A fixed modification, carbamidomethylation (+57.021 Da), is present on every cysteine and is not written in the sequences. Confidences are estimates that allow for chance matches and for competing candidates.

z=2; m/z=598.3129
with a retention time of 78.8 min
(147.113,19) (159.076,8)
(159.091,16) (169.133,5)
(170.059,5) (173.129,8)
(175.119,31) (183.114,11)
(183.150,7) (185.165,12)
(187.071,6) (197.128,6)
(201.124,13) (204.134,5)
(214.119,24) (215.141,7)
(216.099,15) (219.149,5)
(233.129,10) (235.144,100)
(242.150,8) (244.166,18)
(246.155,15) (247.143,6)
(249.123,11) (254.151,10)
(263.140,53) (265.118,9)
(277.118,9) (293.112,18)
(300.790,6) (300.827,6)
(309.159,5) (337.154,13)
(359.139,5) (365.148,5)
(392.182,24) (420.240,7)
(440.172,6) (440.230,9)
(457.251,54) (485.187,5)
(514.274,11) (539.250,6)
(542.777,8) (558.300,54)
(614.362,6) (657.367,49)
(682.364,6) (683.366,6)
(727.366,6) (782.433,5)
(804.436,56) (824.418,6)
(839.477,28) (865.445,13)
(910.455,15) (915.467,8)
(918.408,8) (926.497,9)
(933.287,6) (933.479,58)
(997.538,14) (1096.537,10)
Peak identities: 175.119 y1; 246.155 y2; 457.251 y5; 558.300 y6; 657.367 y7; 804.436 y8; 933.479 y9; 1096.537 y10; 263.140 b2; 392.182 b3; 539.250 b4; 440.230 y5-NH3; 915.467 y9-H2O; 235.144 a2; 173.129 internal VT-CO; 183.114 internal VT-H2O; 201.124 internal VT; 219.149 internal FV-CO; 247.143 internal FV; 249.123 internal EF-CO; 265.118 internal YE-CO; 277.118 internal EF; 293.112 internal YE
Candidates, best first: {"VYEFVTPGGAR": "very likely, 90%"}
Formula: C55H82N14O16
Theoretical neutral mass: 1194.6033 Da
Precursor mass error: +6.6 ppm
Backbone bonds with an ion: 8 of 10
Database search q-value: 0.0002
Organism: Rattus norvegicus
Measured neutral mass: 1194.611 Da

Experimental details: The sample derives from Rattus norvegicus. The study asks how long-term dietary disulfiram changes the liver proteome in relation to its anti-obesity effects. Male Sprague-Dawley rats were fed standard diet alone or supplemented with a low or high dose of disulfiram for 12 weeks (8 per group). Livers were analysed by label-free proteomics. Conditions of this sample: strain: Sprague-Dawley; material: liver; treatment: none (standard diet alone); dose: 0 mg/kg body weight; medium: standard diet; time: 12 weeks. The protease here was trypsin. Spectra were recorded on Q Exactive using HCD fragmentation.